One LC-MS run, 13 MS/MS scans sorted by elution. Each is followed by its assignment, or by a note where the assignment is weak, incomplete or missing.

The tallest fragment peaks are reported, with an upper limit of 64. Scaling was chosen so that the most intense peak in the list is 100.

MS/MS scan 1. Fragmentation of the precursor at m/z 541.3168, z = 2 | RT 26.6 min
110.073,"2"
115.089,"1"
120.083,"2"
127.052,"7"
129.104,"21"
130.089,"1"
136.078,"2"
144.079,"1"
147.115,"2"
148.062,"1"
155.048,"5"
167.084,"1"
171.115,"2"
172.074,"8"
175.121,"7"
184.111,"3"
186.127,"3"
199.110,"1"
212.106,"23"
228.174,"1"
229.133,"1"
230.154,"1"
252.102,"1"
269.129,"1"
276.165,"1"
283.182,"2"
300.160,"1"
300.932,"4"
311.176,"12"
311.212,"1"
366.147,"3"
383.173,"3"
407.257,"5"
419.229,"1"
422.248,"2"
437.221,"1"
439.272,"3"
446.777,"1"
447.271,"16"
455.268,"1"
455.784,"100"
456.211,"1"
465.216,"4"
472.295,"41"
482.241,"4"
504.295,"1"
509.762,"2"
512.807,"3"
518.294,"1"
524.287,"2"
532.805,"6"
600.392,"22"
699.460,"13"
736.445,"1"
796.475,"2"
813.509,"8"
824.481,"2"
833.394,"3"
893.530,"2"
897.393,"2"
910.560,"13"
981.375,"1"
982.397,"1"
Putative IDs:
- GNPNVKPVTR [99%]
Mods: none; Calculated mass: 1080.6040 Da; Precursor mass error: +13.9 ppm; Bond coverage: 7 of 9; Cleavage: one end was not made by the enzyme
Matched peaks:
- y1, 175.121
- y4, 472.295
- y5, 600.392
- y6, 699.460
- y7, 813.509
- y7^2+, 407.257
- y8, 910.560
- y8^2+, 455.784
- y9^2+, 512.807
- b2, 172.074
- b3, 269.129
- b4, 383.173
- b5, 482.241
- y4-NH3, 455.268
- y7-NH3, 796.475
- y8-NH3, 893.530
- y8-H2O^2+, 446.777
- y8-NH3^2+, 447.271
- y9-NH3^2+, 504.295
- b2-NH3, 155.048
- b3-NH3, 252.102
- b4-NH3, 366.147
- b5-NH3, 465.216
- a2, 144.079
- precursor-NH3^2+, 532.805
- NP-CO internal, 184.111
- NP internal, 212.106
- VK internal, 228.174
- PNV internal, 311.176
- PNVK internal, 439.272

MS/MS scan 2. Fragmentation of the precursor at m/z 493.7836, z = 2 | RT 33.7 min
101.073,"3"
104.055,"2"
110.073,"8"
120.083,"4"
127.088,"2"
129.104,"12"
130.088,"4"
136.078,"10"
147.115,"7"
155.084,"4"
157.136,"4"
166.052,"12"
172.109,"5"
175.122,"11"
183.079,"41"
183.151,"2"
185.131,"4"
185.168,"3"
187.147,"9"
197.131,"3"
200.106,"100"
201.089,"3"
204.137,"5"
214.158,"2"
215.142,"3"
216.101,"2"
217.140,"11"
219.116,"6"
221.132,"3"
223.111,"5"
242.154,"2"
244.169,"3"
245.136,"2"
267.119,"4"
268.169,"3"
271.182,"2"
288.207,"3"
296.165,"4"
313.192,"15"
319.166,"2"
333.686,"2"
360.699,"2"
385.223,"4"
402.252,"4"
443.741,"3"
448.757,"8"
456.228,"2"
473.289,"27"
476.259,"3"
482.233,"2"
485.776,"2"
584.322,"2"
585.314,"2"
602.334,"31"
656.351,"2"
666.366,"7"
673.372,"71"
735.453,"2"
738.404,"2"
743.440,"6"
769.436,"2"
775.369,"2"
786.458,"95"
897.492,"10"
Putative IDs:
- AQLAEANLR via the M+1 peak [99%]
Mods: none; Calculated mass: 984.5352 Da; Bond coverage: 7 of 8
Matched peaks:
- y1, 175.122
- y2, 288.207
- y3, 402.252
- y4, 473.289
- y5, 602.334
- y6, 673.372
- y7, 786.458
- b2, 200.106
- b3, 313.192
- y2-NH3, 271.182
- y3-NH3, 385.223
- y5-H2O, 584.322
- y6-NH3, 656.351
- y7-NH3, 769.436
- y8-NH3, 897.492
- y8-H2O^2+, 448.757
- b2-NH3, 183.079
- b3-NH3, 296.165
- a2, 172.109
- LA-CO internal, 157.136
- LA internal, 185.131
- AE internal, 201.089
- QL-CO internal, 214.158
- QL internal, 242.154
- immonium Q, 101.073

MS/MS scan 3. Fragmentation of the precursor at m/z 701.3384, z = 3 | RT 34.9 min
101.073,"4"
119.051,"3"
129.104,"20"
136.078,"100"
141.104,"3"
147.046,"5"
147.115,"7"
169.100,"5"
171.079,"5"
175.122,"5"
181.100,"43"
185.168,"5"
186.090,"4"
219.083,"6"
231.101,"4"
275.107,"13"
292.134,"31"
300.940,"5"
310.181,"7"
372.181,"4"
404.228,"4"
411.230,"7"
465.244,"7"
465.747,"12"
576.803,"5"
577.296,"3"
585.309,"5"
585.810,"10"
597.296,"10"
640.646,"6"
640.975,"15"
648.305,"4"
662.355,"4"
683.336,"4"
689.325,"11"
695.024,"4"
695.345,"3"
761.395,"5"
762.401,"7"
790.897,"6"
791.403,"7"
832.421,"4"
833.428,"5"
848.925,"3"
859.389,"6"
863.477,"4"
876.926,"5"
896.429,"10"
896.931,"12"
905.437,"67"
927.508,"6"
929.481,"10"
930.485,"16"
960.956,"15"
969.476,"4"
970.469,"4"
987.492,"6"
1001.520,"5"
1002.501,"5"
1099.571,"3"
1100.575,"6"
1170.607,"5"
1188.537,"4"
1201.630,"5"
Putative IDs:
- YQGGDNAGHTIKFDGETYK via the M+1 peak [99%]
Mods: none; Calculated mass: 2099.9548 Da; Bond coverage: 12 of 18
Matched peaks:
- y1, 147.115
- y2, 310.181
- y3, 411.230
- y5, 597.296
- y7, 859.389
- y8, 987.492
- y9, 1100.575
- y10, 1201.630
- y14^2+, 790.897
- y16^2+, 876.926
- y17^2+, 905.437
- b2, 292.134
- b13^2+, 695.345
- y1-H2O, 129.104
- y8-H2O, 969.476
- y8-NH3, 970.469
- y17-H2O^2+, 896.429
- y17-NH3^2+, 896.931
- y18-NH3^2+, 960.956
- b2-NH3, 275.107
- QG internal, 186.090
- ET internal, 231.101
- immonium Q, 101.073
- immonium Y, 136.078
- y14^2+ 13C, 791.403

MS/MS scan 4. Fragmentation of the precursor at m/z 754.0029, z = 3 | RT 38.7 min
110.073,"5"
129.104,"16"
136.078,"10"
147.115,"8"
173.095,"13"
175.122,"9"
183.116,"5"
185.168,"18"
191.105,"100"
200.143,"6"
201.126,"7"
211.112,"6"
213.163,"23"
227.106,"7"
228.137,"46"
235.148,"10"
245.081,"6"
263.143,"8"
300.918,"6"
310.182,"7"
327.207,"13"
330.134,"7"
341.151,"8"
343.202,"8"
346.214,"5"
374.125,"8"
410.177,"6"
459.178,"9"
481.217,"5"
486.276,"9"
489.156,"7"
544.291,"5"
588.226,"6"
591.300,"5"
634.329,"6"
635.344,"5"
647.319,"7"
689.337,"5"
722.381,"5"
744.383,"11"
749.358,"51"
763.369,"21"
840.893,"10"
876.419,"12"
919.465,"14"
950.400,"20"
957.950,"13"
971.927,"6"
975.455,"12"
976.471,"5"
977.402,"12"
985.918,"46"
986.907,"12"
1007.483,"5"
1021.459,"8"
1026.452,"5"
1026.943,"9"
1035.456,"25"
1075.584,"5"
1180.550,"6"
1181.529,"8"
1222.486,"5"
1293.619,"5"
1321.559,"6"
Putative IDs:
- KVDGSFDPENADNEEHDAVTA [90%]
Mods: none; Calculated mass: 2258.9564 Da; Precursor mass error: +13.5 ppm; Bond coverage: 7 of 20; Cleavage: one end was not made by the enzyme
Matched peaks:
- y2, 191.105
- b3, 343.202
- b6, 634.329
- b7, 749.358
- b9, 975.455
- b17^2+, 950.400
- b18^2+, 985.918
- b19^2+, 1035.456
- y2-H2O, 173.095
- b18-NH3^2+, 977.402
- b19-H2O^2+, 1026.452
- b19-NH3^2+, 1026.943
- VT-H2O internal, 183.116
- VT internal, 201.126
- PE internal, 227.106
- PEN internal, 341.151
- immonium H, 110.073

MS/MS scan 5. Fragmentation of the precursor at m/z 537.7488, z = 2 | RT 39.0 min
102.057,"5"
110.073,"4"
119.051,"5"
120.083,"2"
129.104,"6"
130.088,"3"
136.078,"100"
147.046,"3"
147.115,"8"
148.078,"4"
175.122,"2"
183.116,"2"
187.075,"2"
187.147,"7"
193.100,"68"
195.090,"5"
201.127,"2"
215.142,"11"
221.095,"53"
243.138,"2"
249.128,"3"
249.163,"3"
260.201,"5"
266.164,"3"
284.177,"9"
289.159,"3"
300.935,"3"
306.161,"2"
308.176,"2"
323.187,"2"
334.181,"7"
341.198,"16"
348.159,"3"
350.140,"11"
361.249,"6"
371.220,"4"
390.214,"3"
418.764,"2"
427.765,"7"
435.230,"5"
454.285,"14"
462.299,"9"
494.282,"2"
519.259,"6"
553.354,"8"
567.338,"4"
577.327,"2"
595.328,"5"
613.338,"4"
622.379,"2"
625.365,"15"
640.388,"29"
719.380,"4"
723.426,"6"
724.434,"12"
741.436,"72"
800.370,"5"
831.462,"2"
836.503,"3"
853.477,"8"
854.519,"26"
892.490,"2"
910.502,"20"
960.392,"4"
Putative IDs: unknown

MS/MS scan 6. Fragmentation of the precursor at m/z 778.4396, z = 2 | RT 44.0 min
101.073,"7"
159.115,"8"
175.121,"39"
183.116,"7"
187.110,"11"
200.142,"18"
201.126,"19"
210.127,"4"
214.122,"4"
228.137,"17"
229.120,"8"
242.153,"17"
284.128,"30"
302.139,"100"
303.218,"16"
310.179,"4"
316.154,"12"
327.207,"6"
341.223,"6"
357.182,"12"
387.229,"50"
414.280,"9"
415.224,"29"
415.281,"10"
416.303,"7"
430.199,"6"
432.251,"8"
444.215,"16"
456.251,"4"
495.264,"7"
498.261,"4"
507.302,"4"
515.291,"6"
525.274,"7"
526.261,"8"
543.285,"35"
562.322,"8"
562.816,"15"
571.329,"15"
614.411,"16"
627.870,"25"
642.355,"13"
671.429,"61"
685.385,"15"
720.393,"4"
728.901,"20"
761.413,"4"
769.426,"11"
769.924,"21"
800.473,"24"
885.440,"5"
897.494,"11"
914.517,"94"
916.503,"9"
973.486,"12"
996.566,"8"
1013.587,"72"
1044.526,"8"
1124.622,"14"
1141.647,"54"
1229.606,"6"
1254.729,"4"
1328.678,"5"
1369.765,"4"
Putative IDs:
- VSDIQVNEGPTLKR [99%]
Mods: none; Calculated mass: 1554.8366 Da; Precursor mass error: +18.0 ppm; Bond coverage: 12 of 13; Cleavage: one end was not made by the enzyme
Matched peaks:
- y1, 175.121
- y2, 303.218
- y3, 416.303
- y5, 614.411
- y6, 671.429
- y7, 800.473
- y8, 914.517
- y9, 1013.587
- y9^2+, 507.302
- y10, 1141.647
- y10^2+, 571.329
- y11, 1254.729
- y11^2+, 627.870
- y12, 1369.765
- y12^2+, 685.385
- y13^2+, 728.901
- b2, 187.110
- b3, 302.139
- b4, 415.224
- b5, 543.285
- b6, 642.355
- b8, 885.440
- y8-NH3, 897.494
- y9-NH3, 996.566
- y10-NH3, 1124.622
- y10-H2O^2+, 562.322
- y10-NH3^2+, 562.816
- y13-NH3^2+, 720.393
- b3-H2O, 284.128
- b5-H2O, 525.274
- b5-NH3, 526.261
- a2, 159.115
- a4, 387.229
- a5, 515.291
- precursor-H2O^2+, 769.426
- precursor-NH3^2+, 769.924
- QV-CO internal, 200.142
- DI-CO internal, 201.126
- VN internal, 214.122
- QV internal, 228.137
- DI internal, 229.120
- IQ internal, 242.153
- SDI internal, 316.154
- IQV internal, 341.223
- DIQ internal, 357.182
- SDIQ internal, 444.215
- DIQV internal, 456.251
- immonium Q, 101.073

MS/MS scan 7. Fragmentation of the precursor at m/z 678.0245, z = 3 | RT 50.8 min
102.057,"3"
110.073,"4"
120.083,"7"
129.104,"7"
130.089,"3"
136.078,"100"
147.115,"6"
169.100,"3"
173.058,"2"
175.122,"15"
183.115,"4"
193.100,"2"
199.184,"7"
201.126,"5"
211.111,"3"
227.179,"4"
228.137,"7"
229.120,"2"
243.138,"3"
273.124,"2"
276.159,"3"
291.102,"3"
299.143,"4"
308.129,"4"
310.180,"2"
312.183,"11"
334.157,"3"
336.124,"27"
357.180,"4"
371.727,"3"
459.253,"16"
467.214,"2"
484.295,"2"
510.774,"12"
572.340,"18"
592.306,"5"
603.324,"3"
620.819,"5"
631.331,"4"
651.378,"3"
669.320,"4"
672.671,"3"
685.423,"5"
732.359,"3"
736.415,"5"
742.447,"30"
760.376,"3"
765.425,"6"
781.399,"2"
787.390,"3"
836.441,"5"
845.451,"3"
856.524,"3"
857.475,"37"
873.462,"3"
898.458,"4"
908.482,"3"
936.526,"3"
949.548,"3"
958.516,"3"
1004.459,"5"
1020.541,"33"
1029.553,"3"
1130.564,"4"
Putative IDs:
- LNELM[+15.9949]NSAIAFHDAVIEK via the M+1 peak [90%]
Mods: oxidation on M5; Calculated mass: 2030.0143 Da; Bond coverage: 7 of 17
Matched peaks:
- y1, 147.115
- y2, 276.159
- y8, 958.516
- y9, 1029.553
- y14^2+, 781.399
- b2, 228.137
- b3, 357.180
- y1-H2O, 129.104
- y1-NH3, 130.089
- b2-NH3, 211.111
- immonium E, 102.057
- immonium H, 110.073
- immonium F, 120.083

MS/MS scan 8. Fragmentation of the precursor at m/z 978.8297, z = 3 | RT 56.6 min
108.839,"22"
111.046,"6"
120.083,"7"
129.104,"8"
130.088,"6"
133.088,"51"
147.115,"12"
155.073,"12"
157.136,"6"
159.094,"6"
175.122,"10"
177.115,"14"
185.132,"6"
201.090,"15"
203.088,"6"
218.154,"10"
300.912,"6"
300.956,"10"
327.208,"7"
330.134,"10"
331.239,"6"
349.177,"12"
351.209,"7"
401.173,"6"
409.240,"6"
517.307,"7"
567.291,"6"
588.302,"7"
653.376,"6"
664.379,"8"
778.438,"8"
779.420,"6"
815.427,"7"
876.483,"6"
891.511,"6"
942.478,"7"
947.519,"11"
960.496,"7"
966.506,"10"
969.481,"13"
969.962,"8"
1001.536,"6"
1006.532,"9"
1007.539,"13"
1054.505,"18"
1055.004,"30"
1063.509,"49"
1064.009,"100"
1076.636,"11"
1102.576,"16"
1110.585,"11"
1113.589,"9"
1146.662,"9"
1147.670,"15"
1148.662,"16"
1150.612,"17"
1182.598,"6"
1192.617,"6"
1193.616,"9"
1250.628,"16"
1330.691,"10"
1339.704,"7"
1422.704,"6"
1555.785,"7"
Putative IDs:
- GFGFIERENGDDVFVHFSAIQSEGFK via the M+2 peak [30%]
- GFGFIEREN[+0.9840]GDDVFVHFSAIQSEGFK via the M+1 peak [30%]
The 1 Da shift has two readings: isotope or deamidation.
Matched peaks for the first candidate:
- y1, 147.115
- y3, 351.209
- y5, 567.291
- y9, 966.506
- y11, 1250.628
- y19^2+, 1063.509
- y1-H2O, 129.104
- y1-NH3, 130.088
- y19-H2O^2+, 1054.505
- y19-NH3^2+, 1055.004
- immonium F, 120.083
- y19^2+ 13C, 1064.009

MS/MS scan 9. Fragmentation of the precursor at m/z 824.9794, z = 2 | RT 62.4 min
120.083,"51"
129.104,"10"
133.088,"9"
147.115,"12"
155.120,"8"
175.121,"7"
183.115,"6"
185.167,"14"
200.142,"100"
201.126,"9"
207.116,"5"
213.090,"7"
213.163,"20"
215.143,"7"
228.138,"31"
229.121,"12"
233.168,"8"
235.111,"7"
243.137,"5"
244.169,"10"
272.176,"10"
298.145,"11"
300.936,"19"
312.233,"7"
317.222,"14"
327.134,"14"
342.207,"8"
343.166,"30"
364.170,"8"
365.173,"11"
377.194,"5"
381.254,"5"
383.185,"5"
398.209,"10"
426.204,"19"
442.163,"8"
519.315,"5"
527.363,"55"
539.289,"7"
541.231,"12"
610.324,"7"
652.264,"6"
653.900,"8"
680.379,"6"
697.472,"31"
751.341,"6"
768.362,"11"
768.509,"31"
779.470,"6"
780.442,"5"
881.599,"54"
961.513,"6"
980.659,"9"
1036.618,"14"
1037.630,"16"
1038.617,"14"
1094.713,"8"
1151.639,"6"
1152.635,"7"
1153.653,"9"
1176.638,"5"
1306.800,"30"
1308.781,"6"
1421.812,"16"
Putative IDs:
- [+57.0215]-GIDPDNVLAGLPIGIK [50%]
Matched peaks:
- y1, 147.115
- y3, 317.222
- y5, 527.363
- y7, 697.472
- y8, 768.509
- y9, 881.599
- y10, 980.659
- y11, 1094.713
- y13, 1306.800
- y13^2+, 653.900
- y14, 1421.812
- b2, 228.138
- b3, 343.166
- b7, 768.362
- y1-H2O, 129.104
- b6-NH3, 652.264
- b7-NH3, 751.341
- a2, 200.142
- VL-CO internal, 185.167
- ID-CO internal, 201.126
- DP internal, 213.090
- VL internal, 213.163
- ID internal, 229.121
- PDN internal, 327.134
- GLPI internal, 381.254
- PDNV internal, 426.204
- DPDN internal, 442.163
- PDNVL internal, 539.289
- PDNVLA internal, 610.324

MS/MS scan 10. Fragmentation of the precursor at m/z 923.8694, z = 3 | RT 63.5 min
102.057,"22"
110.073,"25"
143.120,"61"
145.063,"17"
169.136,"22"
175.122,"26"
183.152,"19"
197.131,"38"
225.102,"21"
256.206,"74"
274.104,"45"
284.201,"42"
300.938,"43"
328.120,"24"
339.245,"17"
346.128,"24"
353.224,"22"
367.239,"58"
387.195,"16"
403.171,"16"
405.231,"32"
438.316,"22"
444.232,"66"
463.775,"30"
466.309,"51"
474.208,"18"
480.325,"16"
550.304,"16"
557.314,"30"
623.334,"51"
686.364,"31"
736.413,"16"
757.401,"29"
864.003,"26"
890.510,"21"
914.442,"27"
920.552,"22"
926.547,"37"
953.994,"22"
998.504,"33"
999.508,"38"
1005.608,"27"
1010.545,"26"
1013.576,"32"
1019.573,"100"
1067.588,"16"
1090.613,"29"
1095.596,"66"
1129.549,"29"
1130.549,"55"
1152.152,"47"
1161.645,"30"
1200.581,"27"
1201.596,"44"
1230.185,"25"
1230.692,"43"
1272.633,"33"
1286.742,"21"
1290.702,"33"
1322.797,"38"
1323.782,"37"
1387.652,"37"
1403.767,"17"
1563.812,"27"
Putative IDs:
- VPLGVIGIIYESRPNVTVDAAALC[+57.0215]LK via the M+1 peak [90%]
Mods: carbamidomethylation on C24; Calculated mass: 2767.5306 Da; Bond coverage: 8 of 25
Matched peaks:
- y17^2+, 953.994
- y18^2+, 1010.545
- y20^2+, 1095.596
- y23^2+, 1230.185
- y25^3+, 890.510
- b2, 197.131
- b4, 367.239
- b5, 466.309
- a2, 169.136
- a4, 339.245
- a5, 438.316
- immonium E, 102.057
- y23^2+ 13C, 1230.692

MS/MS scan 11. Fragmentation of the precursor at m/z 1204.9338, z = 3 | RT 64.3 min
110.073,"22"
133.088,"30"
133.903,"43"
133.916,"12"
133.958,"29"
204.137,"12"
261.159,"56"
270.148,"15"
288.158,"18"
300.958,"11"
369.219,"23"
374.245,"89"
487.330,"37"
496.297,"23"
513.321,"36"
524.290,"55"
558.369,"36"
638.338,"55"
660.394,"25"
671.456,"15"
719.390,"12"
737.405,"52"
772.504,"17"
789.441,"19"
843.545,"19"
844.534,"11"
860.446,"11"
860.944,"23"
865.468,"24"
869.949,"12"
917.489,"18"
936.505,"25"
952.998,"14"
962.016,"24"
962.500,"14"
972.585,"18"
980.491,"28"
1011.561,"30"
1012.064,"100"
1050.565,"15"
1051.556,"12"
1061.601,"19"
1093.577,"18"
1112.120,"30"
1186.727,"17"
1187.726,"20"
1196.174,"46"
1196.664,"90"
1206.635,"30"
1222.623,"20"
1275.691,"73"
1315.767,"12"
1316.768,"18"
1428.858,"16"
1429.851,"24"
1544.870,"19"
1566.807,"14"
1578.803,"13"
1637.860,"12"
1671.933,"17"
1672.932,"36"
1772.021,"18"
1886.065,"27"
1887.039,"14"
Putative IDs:
- NVVEHPNFISGNYN[+0.9840]TSFIDSTPELFEFPQLR [20%]
- NVVEHPNFISGN[+0.9840]YNTSFIDSTPELFEFPQLR [15%]
- NVVEHPNFISGNYNTSFIDSTPELFEFPQLR via the M+1 peak [15%]
Matched peaks for the first candidate:
- y4, 513.321
- y5, 660.394
- y6, 789.441
- y7, 936.505
- y10, 1275.691
- y13, 1578.803
- y4-NH3, 496.297
- immonium H, 110.073

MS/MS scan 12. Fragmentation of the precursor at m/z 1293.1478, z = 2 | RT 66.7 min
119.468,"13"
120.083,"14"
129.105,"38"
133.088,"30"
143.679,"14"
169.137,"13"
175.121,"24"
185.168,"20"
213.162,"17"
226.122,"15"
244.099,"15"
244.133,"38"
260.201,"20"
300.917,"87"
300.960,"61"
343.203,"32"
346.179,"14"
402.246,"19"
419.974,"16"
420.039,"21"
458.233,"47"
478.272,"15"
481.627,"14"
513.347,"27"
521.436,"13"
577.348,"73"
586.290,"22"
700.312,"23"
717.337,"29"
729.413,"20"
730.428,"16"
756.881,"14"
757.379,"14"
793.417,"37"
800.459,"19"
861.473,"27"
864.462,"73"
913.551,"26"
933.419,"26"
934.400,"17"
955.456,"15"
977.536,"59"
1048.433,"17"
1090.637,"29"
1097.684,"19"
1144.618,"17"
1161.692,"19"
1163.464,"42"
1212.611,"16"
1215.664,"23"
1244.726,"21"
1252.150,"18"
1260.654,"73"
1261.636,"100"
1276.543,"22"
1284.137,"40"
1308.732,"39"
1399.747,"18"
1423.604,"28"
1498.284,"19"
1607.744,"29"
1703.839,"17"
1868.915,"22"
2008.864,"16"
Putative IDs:
- DKVDQMTDDDIFALLATDGM[+15.9949]LIK via the M+1 peak [99%]
Mods: oxidation on M20; Calculated mass: 2583.2448 Da; Bond coverage: 16 of 22
Matched peaks:
- y2, 260.201
- y5, 577.348
- y7, 793.417
- y8, 864.462
- y9, 977.536
- y10, 1090.637
- y12, 1308.732
- b2, 244.133
- b3, 343.203
- b4, 458.233
- b5, 586.290
- b6, 717.337
- b8, 933.419
- b9, 1048.433
- b10, 1163.464
- b11, 1276.543
- b12, 1423.604
- b14, 1607.744
- y1-H2O, 129.105
- y5-CH4SO, 513.347
- y8-CH4SO, 800.459
- y9-CH4SO, 913.551
- y11-NH3, 1144.618
- b2-H2O, 226.122
- b6-NH3, 700.312
- precursor-CH4SO^2+, 1260.654
- precursor-NH3^2+, 1284.137
- immonium F, 120.083

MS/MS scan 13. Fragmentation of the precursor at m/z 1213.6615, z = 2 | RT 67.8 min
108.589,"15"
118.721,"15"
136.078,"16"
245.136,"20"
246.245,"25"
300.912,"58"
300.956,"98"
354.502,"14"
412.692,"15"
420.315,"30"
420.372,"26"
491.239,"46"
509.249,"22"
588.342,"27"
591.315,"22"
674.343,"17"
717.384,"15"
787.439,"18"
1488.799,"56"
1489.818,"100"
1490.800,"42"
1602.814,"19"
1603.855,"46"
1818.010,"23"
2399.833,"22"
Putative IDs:
- MIYTVTLNPAIDYIVEVNDLK via the M+2 peak [65%]
- MIYTVTLN[+0.9840]PAIDYIVEVNDLK via the M+1 peak [25%]
The 1 Da shift has two readings: isotope or deamidation.
Matched peaks for the first candidate:
- y5, 588.342
- y6, 717.384
- y13, 1488.799
- y14, 1602.814
- b2, 245.136
- b4, 509.249
- b4-H2O, 491.239
- immonium Y, 136.078

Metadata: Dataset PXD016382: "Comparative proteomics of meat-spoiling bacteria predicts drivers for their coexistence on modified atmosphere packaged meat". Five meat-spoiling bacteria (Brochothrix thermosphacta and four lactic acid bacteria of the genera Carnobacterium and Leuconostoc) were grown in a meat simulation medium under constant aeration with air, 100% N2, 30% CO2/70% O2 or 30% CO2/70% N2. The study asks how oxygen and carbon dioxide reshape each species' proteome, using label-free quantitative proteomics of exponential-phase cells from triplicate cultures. Sample conditions: material: bacterial cells; medium: meat simulation medium; time: exponential growth phase. Enzymatic digestion was performed using trypsin. MS instrument: Q Exactive HF-X | fragmentation: HCD.